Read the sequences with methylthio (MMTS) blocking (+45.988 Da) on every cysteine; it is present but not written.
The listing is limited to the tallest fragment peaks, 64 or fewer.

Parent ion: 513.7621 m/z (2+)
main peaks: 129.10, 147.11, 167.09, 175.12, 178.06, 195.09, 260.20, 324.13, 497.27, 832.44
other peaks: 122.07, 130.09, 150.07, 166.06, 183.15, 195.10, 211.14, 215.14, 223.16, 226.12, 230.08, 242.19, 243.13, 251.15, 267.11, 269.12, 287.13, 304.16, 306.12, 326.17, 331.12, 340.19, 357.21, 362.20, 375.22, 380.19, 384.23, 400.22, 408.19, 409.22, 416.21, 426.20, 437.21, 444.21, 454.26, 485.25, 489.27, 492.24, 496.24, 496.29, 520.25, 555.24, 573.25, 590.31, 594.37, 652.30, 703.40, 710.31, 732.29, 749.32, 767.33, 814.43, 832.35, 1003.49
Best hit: GHELTGGDIK (near certain)
Molecular formula: C43H71N13O16; Calculated monoisotopic mass: 1025.5142 Da; Mass error: -4.4 ppm; Residues the ladder does not order: none
Peak identities:
147.11 y1 +K
260.20 y2 +I
375.22 y3 +D
489.27 y5 +GG
590.31 y6 +T
703.40 y7 +L
832.44 y8 +E
485.25 y9++ +H
195.09 b2 +GH
324.13 b3 +E
437.21 b4 +L
652.30 b7 +TGG
767.33 b8 +D
129.10 y1-H2O
130.09 y1-NH3
242.19 y2-H2O
357.21 y3-H2O
814.43 y8-H2O
306.12 b3-H2O
520.25 b5-H2O
749.32 b8-H2O
167.09 a2
409.22 a4
215.14 internal LT
230.08 internal GGD
243.13 internal EL
267.11 internal HE
331.12 internal TGGD
380.19 internal HEL

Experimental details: The specimen is from Marchantia polymorpha. For digestion, trypsin was used. MS instrument: Orbitrap Exploris 480 | fragmentation: HCD.